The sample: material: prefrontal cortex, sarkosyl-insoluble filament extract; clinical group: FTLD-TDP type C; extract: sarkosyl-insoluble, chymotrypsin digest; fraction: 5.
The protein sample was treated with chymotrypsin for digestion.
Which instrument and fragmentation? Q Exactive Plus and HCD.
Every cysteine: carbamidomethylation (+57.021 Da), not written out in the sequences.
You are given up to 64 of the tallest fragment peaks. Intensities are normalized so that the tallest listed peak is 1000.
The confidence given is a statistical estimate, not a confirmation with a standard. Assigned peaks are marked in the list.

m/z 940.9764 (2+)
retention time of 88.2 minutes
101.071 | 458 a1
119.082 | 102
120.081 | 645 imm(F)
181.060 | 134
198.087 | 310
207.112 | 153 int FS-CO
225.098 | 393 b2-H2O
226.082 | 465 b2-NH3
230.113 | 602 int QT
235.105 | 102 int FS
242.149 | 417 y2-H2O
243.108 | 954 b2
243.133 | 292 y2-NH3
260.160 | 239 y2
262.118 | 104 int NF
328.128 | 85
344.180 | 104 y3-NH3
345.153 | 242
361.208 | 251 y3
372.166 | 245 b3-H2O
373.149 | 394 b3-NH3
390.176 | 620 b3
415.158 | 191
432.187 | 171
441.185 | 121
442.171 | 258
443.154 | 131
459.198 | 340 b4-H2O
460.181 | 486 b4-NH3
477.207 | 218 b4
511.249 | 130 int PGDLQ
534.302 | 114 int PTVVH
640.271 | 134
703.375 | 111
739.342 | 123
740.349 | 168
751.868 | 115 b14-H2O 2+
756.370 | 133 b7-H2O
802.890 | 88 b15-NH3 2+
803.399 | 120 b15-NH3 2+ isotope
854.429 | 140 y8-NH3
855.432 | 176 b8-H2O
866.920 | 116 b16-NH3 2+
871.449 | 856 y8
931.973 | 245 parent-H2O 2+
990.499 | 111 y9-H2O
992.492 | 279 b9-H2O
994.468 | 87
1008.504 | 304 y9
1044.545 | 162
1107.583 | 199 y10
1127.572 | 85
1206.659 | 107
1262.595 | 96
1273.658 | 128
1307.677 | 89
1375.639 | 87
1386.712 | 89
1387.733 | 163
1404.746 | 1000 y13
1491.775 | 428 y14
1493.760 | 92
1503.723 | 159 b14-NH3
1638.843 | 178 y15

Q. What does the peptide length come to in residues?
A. Length: 17 residues.

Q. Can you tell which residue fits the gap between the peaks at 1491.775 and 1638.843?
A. Gap: 147.068 | Match: phenylalanine (F) | Residue mass: 147.068

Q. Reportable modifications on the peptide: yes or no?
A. No.

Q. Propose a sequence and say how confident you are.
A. QNFSPTVVHPGDLQTQL
Assignment confidence: 99%